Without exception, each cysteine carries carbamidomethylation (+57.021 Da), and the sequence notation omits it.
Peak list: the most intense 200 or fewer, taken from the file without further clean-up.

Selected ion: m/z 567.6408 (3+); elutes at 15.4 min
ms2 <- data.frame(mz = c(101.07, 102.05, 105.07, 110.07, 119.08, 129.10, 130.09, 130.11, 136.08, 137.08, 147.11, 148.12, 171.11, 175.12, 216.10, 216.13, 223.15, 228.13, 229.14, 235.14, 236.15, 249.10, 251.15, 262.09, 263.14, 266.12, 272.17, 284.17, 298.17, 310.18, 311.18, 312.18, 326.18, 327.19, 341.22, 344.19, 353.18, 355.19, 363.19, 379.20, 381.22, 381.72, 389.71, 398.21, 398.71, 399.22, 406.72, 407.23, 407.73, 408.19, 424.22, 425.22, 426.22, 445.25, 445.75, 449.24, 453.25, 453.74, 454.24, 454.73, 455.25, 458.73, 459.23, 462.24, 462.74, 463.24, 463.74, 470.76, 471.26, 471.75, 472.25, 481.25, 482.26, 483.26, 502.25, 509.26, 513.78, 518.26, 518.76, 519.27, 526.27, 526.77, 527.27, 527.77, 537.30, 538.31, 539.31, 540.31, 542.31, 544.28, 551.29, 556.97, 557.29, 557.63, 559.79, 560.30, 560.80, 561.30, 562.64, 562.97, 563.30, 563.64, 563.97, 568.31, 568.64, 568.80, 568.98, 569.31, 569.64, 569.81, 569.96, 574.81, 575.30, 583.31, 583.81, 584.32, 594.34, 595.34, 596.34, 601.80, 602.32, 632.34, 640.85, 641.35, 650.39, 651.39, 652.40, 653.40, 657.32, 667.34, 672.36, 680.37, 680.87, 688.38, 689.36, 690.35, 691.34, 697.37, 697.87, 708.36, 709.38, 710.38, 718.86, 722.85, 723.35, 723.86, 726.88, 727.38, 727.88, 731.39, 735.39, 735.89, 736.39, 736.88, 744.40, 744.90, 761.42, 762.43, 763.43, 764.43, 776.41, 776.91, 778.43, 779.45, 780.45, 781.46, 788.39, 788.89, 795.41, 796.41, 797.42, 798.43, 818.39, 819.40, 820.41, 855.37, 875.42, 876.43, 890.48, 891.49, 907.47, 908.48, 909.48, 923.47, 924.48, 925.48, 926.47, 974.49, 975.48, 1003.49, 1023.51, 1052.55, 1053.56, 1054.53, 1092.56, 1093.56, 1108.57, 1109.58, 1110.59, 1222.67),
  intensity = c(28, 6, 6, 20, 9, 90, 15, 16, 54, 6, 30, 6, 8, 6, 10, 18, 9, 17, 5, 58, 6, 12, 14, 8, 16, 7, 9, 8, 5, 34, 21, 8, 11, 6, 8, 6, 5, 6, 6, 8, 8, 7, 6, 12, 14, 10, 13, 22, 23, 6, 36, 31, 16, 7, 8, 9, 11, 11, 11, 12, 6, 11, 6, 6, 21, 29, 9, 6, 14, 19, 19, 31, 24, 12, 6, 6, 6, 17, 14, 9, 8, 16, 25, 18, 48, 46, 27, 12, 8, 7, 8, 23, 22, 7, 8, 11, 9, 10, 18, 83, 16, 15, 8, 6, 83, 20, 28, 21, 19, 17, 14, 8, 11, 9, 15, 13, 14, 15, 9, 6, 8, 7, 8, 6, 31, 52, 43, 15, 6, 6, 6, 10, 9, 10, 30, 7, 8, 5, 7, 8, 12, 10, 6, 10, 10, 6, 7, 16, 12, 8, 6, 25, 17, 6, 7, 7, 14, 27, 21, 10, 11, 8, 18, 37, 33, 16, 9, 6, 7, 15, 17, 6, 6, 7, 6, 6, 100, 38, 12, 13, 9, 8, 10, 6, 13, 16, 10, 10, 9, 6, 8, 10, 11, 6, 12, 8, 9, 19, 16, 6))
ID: SKQHLGGSQQLLNYK
Match probability: 99%
Modifications: none
Mass error: +0.0 ppm
Explained intensity: 20%
Backbone bonds with an ion: 12 of 14
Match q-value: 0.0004
Precursor neutral mass: 1699.901 Da
Order not fixed by the main ion series: S1-K2, G7-S8
Fragment matches:
ion	m/z
Imm-Q	101.07
Imm-H	110.07
y(1)-H2O	129.10
y(1)-NH3	130.09
y(1)-H2O iso1	130.11
Imm-Y	136.08
Imm-Y iso1	137.08
y(1)	147.11
y(1) iso1	148.12
b(2)	216.13
internal-LGG	228.13
internal-LGG iso1	229.14
y(2)	310.18
b(6) 2+	326.18
internal-LLN	341.22
b(3)	344.19
b(8) 2+	398.21
y(3)	424.22
b(9) 2+	462.24
b(4)-H2O	463.24
b(4)	481.25
b(10) 2+	526.27
y(4)	537.30
b(5)	594.34
y(5)	650.39
y(6)-NH3	761.42
b(8)	795.41
b(9)	923.47

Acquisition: The sample was prepared from Homo sapiens. Hypotonic sperm lysis, reduction/alkylation, HCl acid extraction and TCA precipitation of protamines; SDS-PAGE protamine 1/2 bands digested with trypsin, chymotrypsin or elastase; nanoLC C18 30 min gradient, Orbitrap Fusion Lumos data-dependent MS/MS. Sample details: material: sperm; extract: acid-extracted protamines, gel bands of protamine 1 and 2. The protease used was trypsin. What were the spectra measured on? Orbitrap Fusion Lumos.